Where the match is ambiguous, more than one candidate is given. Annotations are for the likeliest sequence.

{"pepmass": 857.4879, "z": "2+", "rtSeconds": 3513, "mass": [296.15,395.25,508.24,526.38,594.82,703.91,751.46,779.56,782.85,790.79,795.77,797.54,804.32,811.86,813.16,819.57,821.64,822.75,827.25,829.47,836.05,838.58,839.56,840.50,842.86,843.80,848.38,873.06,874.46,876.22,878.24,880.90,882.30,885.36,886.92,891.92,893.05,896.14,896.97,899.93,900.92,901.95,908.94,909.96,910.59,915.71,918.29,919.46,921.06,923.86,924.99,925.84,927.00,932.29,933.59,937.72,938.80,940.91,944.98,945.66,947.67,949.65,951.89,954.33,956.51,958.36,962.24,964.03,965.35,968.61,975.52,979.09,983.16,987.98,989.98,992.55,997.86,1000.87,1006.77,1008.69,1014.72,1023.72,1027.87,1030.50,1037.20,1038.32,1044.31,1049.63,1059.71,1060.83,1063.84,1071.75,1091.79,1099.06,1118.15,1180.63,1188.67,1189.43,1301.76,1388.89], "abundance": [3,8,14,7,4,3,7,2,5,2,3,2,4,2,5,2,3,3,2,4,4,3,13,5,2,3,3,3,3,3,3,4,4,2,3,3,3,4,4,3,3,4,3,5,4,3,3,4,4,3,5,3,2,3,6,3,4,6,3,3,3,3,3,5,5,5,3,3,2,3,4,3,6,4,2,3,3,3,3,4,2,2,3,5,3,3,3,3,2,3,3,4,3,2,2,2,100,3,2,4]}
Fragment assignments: b4-H2O 395.25, b5-H2O 508.24, b5 526.38, y7 933.59, y10 1188.67, y11 1301.76
Top hit: LVLSIPSAYSIFYLK (0.90)
Monoisotopic mass: 1712.9753 Da
Error: -8.2 ppm
Matched intensity: 30%
Backbone bonds with an ion: 3 of 14
Protein match: Putative adhesin like-protein P146 (MHJ_0663, Q4A925)
Residues: 1132-1146
Neutral mass: 1712.961 Da
Order not shown by the fragments: L1-S4, P6-A8, Y9-K15

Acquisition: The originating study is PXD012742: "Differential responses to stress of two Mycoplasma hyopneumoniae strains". Species listed for the study: Mesomycoplasma hyopneumoniae J and Mesomycoplasma hyopneumoniae 7448. The sample: strain: 7448; treatment: control (no stress). Digestion was done with trypsin. Instrument: LTQ Orbitrap Elite (fragmentation by CID). Fragment tolerance: 0.5 m/z.